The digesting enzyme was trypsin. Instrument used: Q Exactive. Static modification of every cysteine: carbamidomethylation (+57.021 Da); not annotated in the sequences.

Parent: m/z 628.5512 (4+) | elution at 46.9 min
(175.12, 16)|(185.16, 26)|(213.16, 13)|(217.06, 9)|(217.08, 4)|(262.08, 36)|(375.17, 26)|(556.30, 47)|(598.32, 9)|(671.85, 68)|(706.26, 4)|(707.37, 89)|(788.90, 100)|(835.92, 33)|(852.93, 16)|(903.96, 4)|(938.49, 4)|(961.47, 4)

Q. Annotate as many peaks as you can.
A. 175.12 = y1 | 217.08 = DT internal | 262.08 = b2 | 375.17 = b3 | 556.30 = y4 | 598.32 = y10++ | 671.85 = y11++ | 706.26 = b6 | 707.37 = y12++ | 788.90 = y13++ | 852.93 = y14++ | 938.49 = y8

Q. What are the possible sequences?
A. M[Oxidation]NIDTDTQYAFTRPVADHMLR (confidence 99%)

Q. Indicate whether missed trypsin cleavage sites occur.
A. No, none.

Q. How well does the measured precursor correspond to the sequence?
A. Theoretical m/z = 628.5493, thus error = +3.0 ppm.